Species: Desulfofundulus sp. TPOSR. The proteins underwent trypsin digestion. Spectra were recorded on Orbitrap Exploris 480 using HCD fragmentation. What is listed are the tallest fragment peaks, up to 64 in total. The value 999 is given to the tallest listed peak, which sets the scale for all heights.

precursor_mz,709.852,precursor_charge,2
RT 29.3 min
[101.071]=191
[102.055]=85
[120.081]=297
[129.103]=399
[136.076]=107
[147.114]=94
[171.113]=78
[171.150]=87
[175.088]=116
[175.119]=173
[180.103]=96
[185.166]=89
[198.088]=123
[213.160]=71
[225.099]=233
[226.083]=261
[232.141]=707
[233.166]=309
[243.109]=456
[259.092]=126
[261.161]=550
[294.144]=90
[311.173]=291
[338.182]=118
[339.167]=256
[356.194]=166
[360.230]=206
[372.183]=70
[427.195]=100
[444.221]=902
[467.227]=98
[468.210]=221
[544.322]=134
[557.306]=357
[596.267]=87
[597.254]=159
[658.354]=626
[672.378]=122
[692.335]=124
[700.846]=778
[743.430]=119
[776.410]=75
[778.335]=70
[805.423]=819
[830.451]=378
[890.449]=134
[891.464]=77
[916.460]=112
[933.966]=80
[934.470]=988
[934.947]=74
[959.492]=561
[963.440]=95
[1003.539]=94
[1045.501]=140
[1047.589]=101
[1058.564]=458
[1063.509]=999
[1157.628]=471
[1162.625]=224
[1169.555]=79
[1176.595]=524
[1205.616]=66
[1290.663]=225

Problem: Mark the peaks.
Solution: 175.119 -> y1 +R, 232.141 -> y2 +G, 444.221 -> y4 +PD, 557.306 -> y5 +L, 658.354 -> y6 +T, 805.423 -> y7 +F, 934.470 -> y8 +E, 1063.509 -> y9 +E, 1176.595 -> y10 +I, 243.109 -> b2 +QN, 356.194 -> b3 +I, 427.195 -> y4-NH3, 916.460 -> y8-H2O, 1045.501 -> y9-H2O, 225.099 -> b2-H2O, 226.083 -> b2-NH3, 338.182 -> b3-H2O, 339.167 -> b3-NH3, 467.227 -> b4-H2O, 468.210 -> b4-NH3, 596.267 -> b5-H2O, 597.254 -> b5-NH3, 1169.555 -> b10-H2O, 101.071 -> a1, 700.846 -> parent-H2O 2+, 259.092 -> internal EE, 102.055 -> imm E, 120.081 -> imm F

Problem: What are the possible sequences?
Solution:
1. QNIEEFTLPDGR | confident, 99%

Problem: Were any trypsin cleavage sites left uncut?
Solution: Zero missed sites.

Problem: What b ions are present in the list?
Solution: b2 and b3.

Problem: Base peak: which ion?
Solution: m/z 1063.509 is identified as y9, representing the last 9 residues (EEFTLPDGR), charge 1+.